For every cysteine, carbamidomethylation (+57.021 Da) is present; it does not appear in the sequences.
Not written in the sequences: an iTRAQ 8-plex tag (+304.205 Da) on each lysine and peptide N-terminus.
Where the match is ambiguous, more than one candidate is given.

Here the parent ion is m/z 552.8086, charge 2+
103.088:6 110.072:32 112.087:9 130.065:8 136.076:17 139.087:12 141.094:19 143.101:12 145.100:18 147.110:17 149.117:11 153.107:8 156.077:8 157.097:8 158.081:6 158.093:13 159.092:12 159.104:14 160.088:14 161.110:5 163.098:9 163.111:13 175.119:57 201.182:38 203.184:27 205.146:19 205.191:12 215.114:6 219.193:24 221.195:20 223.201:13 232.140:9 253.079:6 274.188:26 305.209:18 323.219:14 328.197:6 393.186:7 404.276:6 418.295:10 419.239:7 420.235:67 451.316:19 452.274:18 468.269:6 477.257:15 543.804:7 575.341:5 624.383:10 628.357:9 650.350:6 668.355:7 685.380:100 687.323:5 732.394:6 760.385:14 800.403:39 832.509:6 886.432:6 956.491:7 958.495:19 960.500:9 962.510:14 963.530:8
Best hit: DGPWLGR, 95%
Mods: only the fixed ones; Chemical formula: C43[13C]7H77N14[15N]O13; Calculated mass: 1103.6030 Da; Bond coverage: 5 of 6; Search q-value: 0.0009; Protein: Putative basement membrane-specific heparan sulfate proteoglycan core protein-like (C7M84_024879, A0A423TZT5); Protein positions: 120-126; Organism: Penaeus vannamei; Observed mass: 1103.603 Da; Cleavage: one end was not made by the enzyme; Order taken from the database: P3-W4
Assigned peaks: y1 175.119, y2 232.140, y5 628.357, y6 685.380, b1 420.235, b2 477.257, b4 760.385, y1-NH3 158.093, y2-NH3 215.114, y3-NH3 328.197, y6-NH3 668.355, a4 732.394, precursor-H2O++ 543.804, imm(R-NH3) 112.087, imm(W) 159.092

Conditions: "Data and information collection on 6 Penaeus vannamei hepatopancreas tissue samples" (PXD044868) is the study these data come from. Species of origin: Penaeus vannamei. Protease for the digest: trypsin. Mass spectrometer used: Q Exactive HF.